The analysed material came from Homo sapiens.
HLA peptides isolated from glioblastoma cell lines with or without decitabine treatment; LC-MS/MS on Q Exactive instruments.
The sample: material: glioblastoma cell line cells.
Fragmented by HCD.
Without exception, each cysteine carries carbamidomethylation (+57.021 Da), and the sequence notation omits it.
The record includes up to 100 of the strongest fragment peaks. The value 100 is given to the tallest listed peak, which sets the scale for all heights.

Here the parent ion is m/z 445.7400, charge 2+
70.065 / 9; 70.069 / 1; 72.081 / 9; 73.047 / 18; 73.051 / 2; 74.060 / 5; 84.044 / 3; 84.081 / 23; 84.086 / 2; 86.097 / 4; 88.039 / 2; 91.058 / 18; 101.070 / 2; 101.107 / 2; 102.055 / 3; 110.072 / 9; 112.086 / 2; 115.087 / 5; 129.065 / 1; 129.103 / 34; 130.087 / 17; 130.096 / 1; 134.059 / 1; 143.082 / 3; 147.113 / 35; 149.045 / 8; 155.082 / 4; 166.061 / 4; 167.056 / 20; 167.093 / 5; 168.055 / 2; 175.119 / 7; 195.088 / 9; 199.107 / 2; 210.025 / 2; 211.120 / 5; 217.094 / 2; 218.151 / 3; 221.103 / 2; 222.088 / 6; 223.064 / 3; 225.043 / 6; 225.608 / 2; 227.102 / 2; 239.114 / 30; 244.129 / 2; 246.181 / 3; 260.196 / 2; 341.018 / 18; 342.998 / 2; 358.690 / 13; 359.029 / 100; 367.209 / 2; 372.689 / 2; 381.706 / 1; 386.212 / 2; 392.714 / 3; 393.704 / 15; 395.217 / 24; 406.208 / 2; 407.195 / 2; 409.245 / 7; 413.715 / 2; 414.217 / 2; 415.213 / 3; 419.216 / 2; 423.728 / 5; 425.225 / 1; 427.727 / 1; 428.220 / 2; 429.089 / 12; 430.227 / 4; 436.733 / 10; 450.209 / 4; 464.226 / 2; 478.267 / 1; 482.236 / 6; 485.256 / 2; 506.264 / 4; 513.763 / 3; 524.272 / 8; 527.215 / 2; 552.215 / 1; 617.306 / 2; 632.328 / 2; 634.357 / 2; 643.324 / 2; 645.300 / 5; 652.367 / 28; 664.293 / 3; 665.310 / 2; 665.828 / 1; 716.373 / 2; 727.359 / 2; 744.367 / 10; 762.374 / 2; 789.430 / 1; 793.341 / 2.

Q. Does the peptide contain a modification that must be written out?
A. Modifications to report: none.

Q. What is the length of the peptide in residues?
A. Its length is 7 residues.

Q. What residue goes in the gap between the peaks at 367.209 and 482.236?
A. The step is 115.027; aspartate (D) has residue mass 115.027 and matches it.

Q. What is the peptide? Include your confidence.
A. THKDYVK (firm)

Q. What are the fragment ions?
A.
Imm-V 72.081
a1 74.060
Imm-K-NH3 84.081
Imm-D 88.039
Imm-K 101.107
Imm-H 110.072
y1-H2O 129.103
y1-NH3 130.087
y1 147.113
a2 211.120
b2-H2O 221.103
b2 239.114
y2 246.181
b3 367.209
b6++ 372.689
y6-H2O++ 386.212
y6++ 395.217
internal KDY 407.195
y3 409.245
precursor-H2O++ 436.733
b4-H2O 464.226
b4 482.236
y4-H2O 506.264
y4 524.272
a5 617.306
y5-H2O 634.357
b5 645.300
y5 652.367
a6 716.373
b6 744.367
y6 789.430